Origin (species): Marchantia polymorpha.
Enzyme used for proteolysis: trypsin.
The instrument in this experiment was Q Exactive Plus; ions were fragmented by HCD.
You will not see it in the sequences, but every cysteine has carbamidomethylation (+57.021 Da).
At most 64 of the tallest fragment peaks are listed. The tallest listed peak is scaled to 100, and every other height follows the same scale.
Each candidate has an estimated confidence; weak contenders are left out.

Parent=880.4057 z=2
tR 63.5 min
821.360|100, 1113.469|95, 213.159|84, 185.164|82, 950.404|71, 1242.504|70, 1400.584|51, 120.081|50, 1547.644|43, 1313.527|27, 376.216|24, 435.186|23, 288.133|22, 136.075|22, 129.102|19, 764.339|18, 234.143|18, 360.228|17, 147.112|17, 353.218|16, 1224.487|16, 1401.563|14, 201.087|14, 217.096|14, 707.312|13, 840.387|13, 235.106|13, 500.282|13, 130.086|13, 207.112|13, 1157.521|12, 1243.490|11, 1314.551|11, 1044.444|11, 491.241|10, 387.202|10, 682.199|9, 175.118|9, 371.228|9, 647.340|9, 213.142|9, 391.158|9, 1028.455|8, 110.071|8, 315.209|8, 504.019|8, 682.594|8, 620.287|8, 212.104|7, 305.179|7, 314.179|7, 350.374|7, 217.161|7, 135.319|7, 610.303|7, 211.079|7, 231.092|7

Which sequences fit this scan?
LVFSAEYEGGSEDAASK - confident, 99%

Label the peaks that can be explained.
120.081 -> immonium F | 129.102 -> y(1)-H2O | 130.086 -> y(1)-NH3 | 136.075 -> immonium Y | 147.112 -> y(1) | 185.164 -> a(2) | 201.087 -> internal AE | 207.112 -> internal FS-CO | 213.159 -> b(2) | 217.096 -> internal FS-H2O | 234.143 -> y(2) | 235.106 -> internal FS | 305.179 -> y(3) | 360.228 -> b(3) | 376.216 -> y(4) | 435.186 -> internal FSAE | 491.241 -> y(5) | 500.282 -> b(5)-H2O | 620.287 -> y(6) | 647.340 -> b(6) | 707.312 -> y(7) | 764.339 -> y(8) | 821.360 -> y(9) | 950.404 -> y(10) | 1113.469 -> y(11) | 1224.487 -> y(12)-H2O | 1242.504 -> y(12) | 1313.527 -> y(13) | 1400.584 -> y(14) | 1547.644 -> y(15)

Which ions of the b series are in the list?
b2, b3 and b6.

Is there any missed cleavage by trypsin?
The peptide contains none.

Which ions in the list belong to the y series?
y1, y2, y3, y4, y5, y6, y7, y8, y9, y10, y11, y12, y13, y14 and y15.

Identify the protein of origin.
Bet v I/Major latex protein domain-containing protein (AXG93_4776s1240, A0A176VSE8), residues 101 to 117.